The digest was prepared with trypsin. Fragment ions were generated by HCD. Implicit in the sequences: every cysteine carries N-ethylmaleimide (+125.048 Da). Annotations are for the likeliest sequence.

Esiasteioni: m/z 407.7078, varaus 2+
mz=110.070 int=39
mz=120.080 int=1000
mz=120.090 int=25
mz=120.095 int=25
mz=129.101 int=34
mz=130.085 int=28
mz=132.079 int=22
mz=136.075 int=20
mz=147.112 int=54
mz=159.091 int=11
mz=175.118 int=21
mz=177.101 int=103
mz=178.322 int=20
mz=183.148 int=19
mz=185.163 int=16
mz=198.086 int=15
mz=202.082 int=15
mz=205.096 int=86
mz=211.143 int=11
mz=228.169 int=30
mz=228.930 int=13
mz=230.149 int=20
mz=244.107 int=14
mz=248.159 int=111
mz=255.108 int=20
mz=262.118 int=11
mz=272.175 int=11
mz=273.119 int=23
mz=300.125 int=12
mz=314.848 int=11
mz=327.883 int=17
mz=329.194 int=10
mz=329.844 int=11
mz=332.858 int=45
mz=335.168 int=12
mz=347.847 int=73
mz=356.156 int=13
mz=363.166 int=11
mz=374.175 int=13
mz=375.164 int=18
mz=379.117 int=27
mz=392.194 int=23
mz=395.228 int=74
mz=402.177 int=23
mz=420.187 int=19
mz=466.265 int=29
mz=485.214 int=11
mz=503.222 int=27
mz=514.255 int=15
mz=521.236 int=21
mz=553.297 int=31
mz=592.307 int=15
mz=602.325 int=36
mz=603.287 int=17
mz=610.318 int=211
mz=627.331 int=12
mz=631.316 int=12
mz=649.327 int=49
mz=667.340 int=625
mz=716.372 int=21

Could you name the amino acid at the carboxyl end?
K, lysine.

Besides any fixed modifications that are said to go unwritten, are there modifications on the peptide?
No, nothing to report.

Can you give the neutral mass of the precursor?
813.401 Da, obtained as 2 × (m/z − 1.00728).

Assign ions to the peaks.
ion	m/z
y1 +K	147.11
y2 +T	248.16
y3 +F	395.23
y4 +A	466.27
y5 +S	553.30
y6 +G	610.32
y7 +G	667.34
b2 +FG	205.10
b3 +G	262.12
b5 +SA	420.19
y1-H2O	129.10
y1-NH3	130.09
y2-H2O	230.15
y6-H2O	592.31
y7-H2O	649.33
b3-H2O	244.11
b5-H2O	402.18
a2	177.10
a5	392.19
int. GGS	202.08
int. GGSA	273.12
int. GSAF	363.17
imm. F	120.08

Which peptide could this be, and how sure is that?
1) FGGSAFTK (prob. 99%)

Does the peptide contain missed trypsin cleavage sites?
No, none.

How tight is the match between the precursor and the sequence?
Calc. m/z 407.7083, error -1.3 ppm.